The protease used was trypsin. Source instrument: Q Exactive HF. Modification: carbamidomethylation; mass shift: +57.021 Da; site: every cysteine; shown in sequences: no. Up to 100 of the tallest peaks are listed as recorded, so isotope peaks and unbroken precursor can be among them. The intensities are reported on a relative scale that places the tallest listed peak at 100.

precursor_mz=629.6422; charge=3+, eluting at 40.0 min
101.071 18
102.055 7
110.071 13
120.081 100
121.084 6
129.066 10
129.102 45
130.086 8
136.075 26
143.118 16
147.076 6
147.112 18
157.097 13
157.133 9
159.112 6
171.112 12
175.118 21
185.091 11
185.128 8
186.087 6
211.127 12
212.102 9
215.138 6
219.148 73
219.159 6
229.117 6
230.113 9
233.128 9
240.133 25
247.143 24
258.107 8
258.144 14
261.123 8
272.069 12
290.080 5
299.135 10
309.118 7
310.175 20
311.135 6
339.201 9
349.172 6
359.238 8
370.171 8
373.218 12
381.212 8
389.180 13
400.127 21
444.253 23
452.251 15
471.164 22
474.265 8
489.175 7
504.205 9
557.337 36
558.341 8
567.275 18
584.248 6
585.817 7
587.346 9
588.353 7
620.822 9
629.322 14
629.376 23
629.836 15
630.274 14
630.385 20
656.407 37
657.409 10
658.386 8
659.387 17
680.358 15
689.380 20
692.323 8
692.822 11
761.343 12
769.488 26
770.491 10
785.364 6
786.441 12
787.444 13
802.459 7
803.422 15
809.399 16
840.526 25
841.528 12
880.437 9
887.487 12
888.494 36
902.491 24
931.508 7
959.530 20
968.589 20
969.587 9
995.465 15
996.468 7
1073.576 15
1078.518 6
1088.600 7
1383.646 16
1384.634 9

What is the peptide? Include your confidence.
FVEKPYQDAEIDAAYK
Est. probability: 99%

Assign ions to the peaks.
y1 at 147.112, y2 at 310.175, y3 at 381.212, y4 at 452.251, y5 at 567.275, y6 at 680.358, y7 at 809.399, y8 at 880.437, y9 at 995.465, y12 at 1383.646, y12^2 at 692.323, b2 at 247.143, b9 at 1078.518, y1-H2O at 129.102, y1-NH3 at 130.086, y2-NH3^2 at 147.076, a2 at 219.148, internal-DAA at 258.107, internal-PYQ at 389.180, internal-PYQD at 504.205, immonium Q at 101.071, immonium E at 102.055, immonium F at 120.081, immonium Y at 136.075, immonium F iso1 at 121.084, y12^2 iso1 at 692.822, y9 iso1 at 996.468
Probably co-isolated: ECQALVLAPTR (2+), giving y1 at 175.118, b2 at 290.080, y3 at 373.218, y4 at 444.253, b4 at 489.175, y5 at 557.337, y6 at 656.407, y7 at 769.488, y8 at 840.526, y9 at 968.589